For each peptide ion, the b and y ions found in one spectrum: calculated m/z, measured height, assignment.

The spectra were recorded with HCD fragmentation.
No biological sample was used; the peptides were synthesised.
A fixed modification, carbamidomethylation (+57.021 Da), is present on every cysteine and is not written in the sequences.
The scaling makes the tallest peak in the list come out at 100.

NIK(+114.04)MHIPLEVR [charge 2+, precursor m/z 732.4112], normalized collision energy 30
• (175.119 12) [y1]
• (228.134 8) [b2]
• (274.187 41) [y2]
• (470.272 23) [b3]
• (601.313 10) [b4]
• (613.367 100) [y5]
• (618.848 72) [y9^2]
• (675.390 26) [y10^2]
• (726.451 29) [y6]
• (738.372 26) [b5]
• (851.456 47) [b6]
• (863.510 54) [y7]
• (994.550 47) [y8]
• (1190.635 15) [b9]
• (1236.688 16) [y9]
• (1289.703 6) [b10]

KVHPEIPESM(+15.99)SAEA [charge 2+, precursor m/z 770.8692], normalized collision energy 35
• (219.098 13) [y2]
• (228.171 8) [b2]
• (290.135 5) [y3]
• (365.230 99) [b3]
• (377.167 4) [y4]
• (401.235 4) [b7^2]
• (462.282 2) [b4]
• (465.756 6) [b8^2]
• (509.272 12) [b9^2]
• (524.202 2) [y5]
• (582.790 14) [b10^2]
• (591.325 19) [b5]
• (611.234 2) [y6]
• (626.306 23) [b11^2]
• (661.824 15) [b12^2]
• (704.409 100) [b6]
• (726.345 8) [b13^2]
• (801.462 2) [b7]
• (837.329 19) [y8]
• (930.504 24) [b8]
• (950.414 2) [y9]
• (1017.536 12) [b9]
• (1164.572 5) [b10]
• (1176.509 3) [y11]
• (1251.604 1) [b11]
• (1322.641 3) [b12]

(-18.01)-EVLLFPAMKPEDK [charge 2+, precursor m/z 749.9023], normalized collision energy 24
• (147.113 3) [y1]
• (262.140 5) [y2]
• (324.192 17) [b3]
• (437.276 66) [b4]
• (458.234 10) [y8^2]
• (488.235 11) [y4]
• (531.768 19) [y9^2]
• (584.344 18) [b5]
• (588.310 7) [y10^2]
• (616.330 4) [y5]
• (644.852 4) [y11^2]
• (747.371 3) [y6]
• (752.434 2) [b7]
• (818.408 3) [y7]
• (915.460 100) [y8]
• (1062.529 20) [y9]
• (1175.613 2) [y10]
• (1237.665 3) [b11]
• (1352.692 2) [b12]

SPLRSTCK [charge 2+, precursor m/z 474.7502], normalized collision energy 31
• (147.113 51) [y1]
• (185.092 23) [b2]
• (298.176 7) [b3]
• (307.143 27) [y2]
• (321.682 4) [b6^2]
• (382.708 8) [y6^2]
• (401.697 6) [b7^2]
• (408.191 4) [y3]
• (431.234 100) [y7^2]
• (454.277 11) [b4]
• (495.223 10) [y4]
• (541.309 5) [b5]
• (642.357 34) [b6]
• (651.324 17) [y5]
• (764.408 32) [y6]
• (802.388 41) [b7]
• (861.461 6) [y7]

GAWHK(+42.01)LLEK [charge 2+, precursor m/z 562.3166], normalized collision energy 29
• (129.066 7) [b2]
• (147.113 42) [y1]
• (276.155 28) [y2]
• (315.145 6) [b3]
• (368.200 3) [b6^2]
• (389.239 20) [y3]
• (405.248 70) [y6^2]
• (424.742 4) [b7^2]
• (452.204 16) [b4]
• (498.287 100) [y7^2]
• (502.324 17) [y4]
• (533.806 19) [y8^2]
• (622.310 26) [b5]
• (672.429 62) [y5]
• (735.394 40) [b6]
• (809.488 75) [y6]
• (848.478 39) [b7]
• (977.520 30) [b8]
• (995.567 16) [y7]

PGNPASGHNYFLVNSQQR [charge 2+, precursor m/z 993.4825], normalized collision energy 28
• (269.124 40) [b3]
• (366.177 6) [b4]
• (431.236 8) [y3]
• (437.214 12) [b5]
• (518.268 11) [y4]
• (524.246 6) [b6]
• (581.268 8) [b7]
• (632.311 46) [y5]
• (718.327 37) [b8]
• (731.379 38) [y6]
• (832.370 28) [b9]
• (844.464 31) [y7]
• (859.424 100) [y15^2]
• (916.445 32) [y16^2]
• (944.956 11) [y17^2]
• (991.532 32) [y8]
• (995.433 22) [b10]
• (1142.501 9) [b11]
• (1154.595 29) [y9]
• (1268.638 40) [y10]
• (1354.654 8) [b13]
• (1405.697 12) [y11]
• (1462.719 9) [y12]
• (1549.751 23) [y13]

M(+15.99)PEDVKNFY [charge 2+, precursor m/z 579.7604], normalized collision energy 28
• (182.081 100) [y1]
• (245.095 35) [b2]
• (329.150 62) [y2]
• (374.138 19) [b3]
• (415.689 8) [b7^2]
• (457.716 15) [y7^2]
• (489.223 27) [b8^2]
• (506.243 65) [y8^2]
• (588.233 31) [b5]
• (670.356 23) [y5]
• (716.328 23) [b6]
• (785.383 35) [y6]
• (830.371 27) [b7]
• (914.425 38) [y7]
• (977.440 19) [b8]
• (1011.478 38) [y8]

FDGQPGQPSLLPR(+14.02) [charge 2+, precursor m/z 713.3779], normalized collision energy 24
• (263.103 11) [b2]
• (286.187 8) [y2]
• (320.124 3) [b3]
• (399.271 3) [y3]
• (448.183 37) [b4]
• (489.790 30) [y9^2]
• (545.235 4) [b5]
• (582.330 2) [y11^2]
• (602.257 2) [b6]
• (696.440 52) [y6]
• (730.315 18) [b7]
• (824.499 2) [y7]
• (881.520 6) [y8]
• (978.573 100) [y9]
• (1140.568 3) [b11]

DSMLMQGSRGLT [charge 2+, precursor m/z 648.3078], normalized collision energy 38
• (120.066 9) [y1]
• (203.066 29) [b2]
• (233.150 2) [y2]
• (334.107 55) [b3]
• (446.272 6) [y4]
• (447.191 16) [b4]
• (533.304 9) [y5]
• (578.231 2) [b5]
• (590.326 69) [y6]
• (718.384 69) [y7]
• (849.425 100) [y8]
• (962.509 32) [y9]
• (1006.444 3) [b9]
• (1063.466 6) [b10]
• (1093.549 4) [y10]